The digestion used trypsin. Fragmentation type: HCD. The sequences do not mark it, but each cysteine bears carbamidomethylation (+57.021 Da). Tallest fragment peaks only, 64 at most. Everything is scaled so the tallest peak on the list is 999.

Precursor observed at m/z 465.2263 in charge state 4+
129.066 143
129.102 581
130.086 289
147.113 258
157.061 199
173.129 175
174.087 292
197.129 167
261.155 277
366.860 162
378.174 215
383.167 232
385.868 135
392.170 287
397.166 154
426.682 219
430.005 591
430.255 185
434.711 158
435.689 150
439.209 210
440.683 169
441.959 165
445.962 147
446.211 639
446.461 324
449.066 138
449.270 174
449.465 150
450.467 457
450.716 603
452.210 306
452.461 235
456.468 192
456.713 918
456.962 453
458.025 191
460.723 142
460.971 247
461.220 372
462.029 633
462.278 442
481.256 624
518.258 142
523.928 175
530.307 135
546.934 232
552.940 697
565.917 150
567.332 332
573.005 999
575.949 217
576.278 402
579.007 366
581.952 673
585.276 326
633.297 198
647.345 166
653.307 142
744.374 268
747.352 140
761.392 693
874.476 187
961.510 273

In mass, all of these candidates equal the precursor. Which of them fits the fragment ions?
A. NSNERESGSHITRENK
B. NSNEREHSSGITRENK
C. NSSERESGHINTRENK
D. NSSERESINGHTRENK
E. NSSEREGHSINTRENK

NSSEREGHSINTRENK, listed as E.

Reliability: confident
Annotation:
* 129.102 = y1-H2O
* 130.086 = y1-NH3
* 147.113 = y1
* 174.087 = a2
* 261.155 = y2
* 366.860 = y9+++
* 385.868 = y10+++
* 440.683 = b8-NH3++
* 460.723 = p-H2O++++
* 460.971 = p-NH3++++
* 461.220 = p-NH3++++ M+1
* 481.256 = y8++
* 523.928 = y13+++
* 552.940 = y14+++
* 581.952 = y15+++
* 647.345 = y5
* 744.374 = y6-NH3
* 761.392 = y6
* 874.476 = y7
* 961.510 = y8